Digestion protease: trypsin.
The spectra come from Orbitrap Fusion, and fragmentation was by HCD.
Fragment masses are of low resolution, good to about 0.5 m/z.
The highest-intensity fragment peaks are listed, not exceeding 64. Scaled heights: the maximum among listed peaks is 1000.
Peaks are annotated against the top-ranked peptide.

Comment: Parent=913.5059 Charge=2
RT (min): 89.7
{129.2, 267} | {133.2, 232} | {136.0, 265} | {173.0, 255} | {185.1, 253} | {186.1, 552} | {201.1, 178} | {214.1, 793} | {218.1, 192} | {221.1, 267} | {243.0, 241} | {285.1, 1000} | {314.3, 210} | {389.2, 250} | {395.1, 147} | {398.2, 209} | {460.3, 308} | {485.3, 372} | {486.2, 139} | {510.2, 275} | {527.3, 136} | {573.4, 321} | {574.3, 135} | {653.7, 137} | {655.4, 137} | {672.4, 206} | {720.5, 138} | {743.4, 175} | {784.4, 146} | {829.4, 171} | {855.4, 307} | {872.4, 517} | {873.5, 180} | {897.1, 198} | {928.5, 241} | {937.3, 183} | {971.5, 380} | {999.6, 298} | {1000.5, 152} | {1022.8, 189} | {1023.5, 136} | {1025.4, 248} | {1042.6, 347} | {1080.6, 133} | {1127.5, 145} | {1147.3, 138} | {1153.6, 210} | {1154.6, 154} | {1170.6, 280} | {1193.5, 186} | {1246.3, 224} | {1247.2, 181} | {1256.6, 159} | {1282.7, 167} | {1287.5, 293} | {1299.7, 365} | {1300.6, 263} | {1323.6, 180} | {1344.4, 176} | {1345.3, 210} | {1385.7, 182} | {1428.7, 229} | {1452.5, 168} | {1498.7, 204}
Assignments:
ion	m/z
y1-H2O	129.2
a2	186.1
y2-NH3	201.1
b2	214.1
y2	218.1
b3	285.1
y3	389.2
b4	398.2
y4	460.3
b5-NH3	510.2
b5	527.3
y5	573.4
y5 isotope	574.3
y6-NH3	655.4
y6	672.4
y7	743.4
b7	784.4
b8	855.4
y8	872.4
y8 isotope	873.5
y9	971.5
y10	1042.6
y11-NH3	1153.6
b11	1154.6
y11	1170.6
y12-NH3	1282.7
y12	1299.7
y12 isotope	1300.6
y13	1428.7
Sequence: NVALEEQAVEAVLAK[Carbamyl]AK [strong, 90%]
Modified residues: carbamylation on K15; Calculated monoisotopic mass: 1824.9945 Da; Mass error: +1.5 ppm; Intensity explained: 55%; Backbone bonds with an ion: 14 of 16; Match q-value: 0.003; Measured neutral mass: 1824.997 Da